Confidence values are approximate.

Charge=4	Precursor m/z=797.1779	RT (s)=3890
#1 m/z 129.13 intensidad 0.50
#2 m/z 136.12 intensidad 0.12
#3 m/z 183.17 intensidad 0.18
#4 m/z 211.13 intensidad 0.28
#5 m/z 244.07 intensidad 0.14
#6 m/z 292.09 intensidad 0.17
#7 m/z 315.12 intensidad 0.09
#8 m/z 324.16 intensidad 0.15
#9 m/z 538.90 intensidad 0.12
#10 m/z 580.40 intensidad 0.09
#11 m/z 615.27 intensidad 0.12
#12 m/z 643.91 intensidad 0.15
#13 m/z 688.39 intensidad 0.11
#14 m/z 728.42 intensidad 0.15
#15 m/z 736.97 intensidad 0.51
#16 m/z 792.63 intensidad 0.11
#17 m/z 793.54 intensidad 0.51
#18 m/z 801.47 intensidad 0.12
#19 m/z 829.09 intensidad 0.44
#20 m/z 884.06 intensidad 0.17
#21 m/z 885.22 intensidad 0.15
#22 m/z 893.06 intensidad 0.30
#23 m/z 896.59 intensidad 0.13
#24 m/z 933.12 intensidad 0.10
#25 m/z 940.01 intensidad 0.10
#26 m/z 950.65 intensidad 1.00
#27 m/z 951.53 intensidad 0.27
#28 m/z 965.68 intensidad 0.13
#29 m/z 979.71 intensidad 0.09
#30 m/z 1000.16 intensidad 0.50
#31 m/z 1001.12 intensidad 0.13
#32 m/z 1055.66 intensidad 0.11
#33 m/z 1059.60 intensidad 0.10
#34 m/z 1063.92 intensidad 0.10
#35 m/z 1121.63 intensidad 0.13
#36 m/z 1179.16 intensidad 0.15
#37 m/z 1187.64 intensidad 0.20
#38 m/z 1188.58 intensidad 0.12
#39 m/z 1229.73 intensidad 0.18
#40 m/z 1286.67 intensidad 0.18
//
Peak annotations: y15++ or b16++ (950.65); y12++ (793.54); y11++ (736.97); y16++ (1000.16); y1-H2O+ (129.13); y13++ (829.09); y14++ (893.06); b10+ (1187.64); y20++ (1229.73); y10+ or b11+ (1286.67); b2+ (292.09); y14-H2O++ (884.06); b11++ or y10++ (643.91); b6+ (728.42); y19++ (1179.16); y24+++ (965.68); y18++ (1121.63); y6+ (801.47); b5+ (615.27); b10+ 13C (1188.58); imm. Y (136.12); y5+ (688.39); y23+++ (933.12); b9+ (1059.60); y17++ (1063.92)
Candidates:
1) YKPIILTDDQVDQALWEEQVLQKERK (prob. 0.99)
Modified residues: none
Molecular formula: C143H229N37O45
Monoisotopic mass: 3184.6768 Da
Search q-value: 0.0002
From protein: Mitochondrial import inner membrane translocase subunit Tim29 (Timm29, Q8BGX2)

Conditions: Sample origin: Mus musculus. The digestion used trypsin. Fragment spectra were generated by HCD and measured on Orbitrap Fusion. Fragment masses are of low resolution, good to about 0.5 m/z.